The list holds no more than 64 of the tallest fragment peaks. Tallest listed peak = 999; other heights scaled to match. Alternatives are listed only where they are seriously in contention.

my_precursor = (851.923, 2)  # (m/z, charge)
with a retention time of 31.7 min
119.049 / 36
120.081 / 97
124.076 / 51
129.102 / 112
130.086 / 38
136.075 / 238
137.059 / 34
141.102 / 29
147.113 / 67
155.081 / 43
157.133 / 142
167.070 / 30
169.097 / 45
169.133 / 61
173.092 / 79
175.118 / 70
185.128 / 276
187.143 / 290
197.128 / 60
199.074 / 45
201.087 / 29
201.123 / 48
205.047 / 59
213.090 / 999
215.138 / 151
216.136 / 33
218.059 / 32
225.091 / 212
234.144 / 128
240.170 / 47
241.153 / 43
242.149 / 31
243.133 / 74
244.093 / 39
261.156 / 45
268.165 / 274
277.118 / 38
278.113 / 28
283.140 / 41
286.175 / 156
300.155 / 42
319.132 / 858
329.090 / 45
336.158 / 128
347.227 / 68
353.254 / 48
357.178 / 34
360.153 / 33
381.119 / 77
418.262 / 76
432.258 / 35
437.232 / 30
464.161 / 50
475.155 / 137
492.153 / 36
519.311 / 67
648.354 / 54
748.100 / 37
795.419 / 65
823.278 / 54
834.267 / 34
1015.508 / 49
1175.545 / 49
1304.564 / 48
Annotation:
  147.113 y1 +K
  234.144 y2 +S
  347.227 y3 +L
  418.262 y4 +A
  519.311 y5 +T
  648.354 y6 +E
  795.419 y7 +F
  1015.508 y9 +GY
  1175.545 y10 +C(cam)
  185.128 b2 +LA
  286.175 b3 +T
  129.102 y1-H2O
  130.086 y1-NH3
  216.136 y2-H2O
  268.165 b3-H2O
  157.133 a2
  381.119 internal C(cam)GY
  120.081 imm F
  136.075 imm Y
Suggested sequence: LATIEC(cam)GYFETALSK
Probability: 99%
Mods: carbamidomethylation on C6; Molecular formula: C76H119N17O25S; Matched intensity: 32%; Cleavages seen: 11 of 14; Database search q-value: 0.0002; Species: Saccharomyces cerevisiae; Order not fixed by the main ion series: L1-A2, I4-E5, G7-Y8

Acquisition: Sample species: Saccharomyces cerevisiae. Recorded for this sample: strain: BY4741; material: anti-HA immunoprecipitate of cell lysate; genotype: rub1 deletion expressing HA-tagged P. falciparum NEDD8; treatment: anti-HA immunoprecipitation; medium: YPD; extract: in-gel tryptic digest. The sample was digested using trypsin. Precursors were fragmented using HCD; instrument: Q Exactive HF.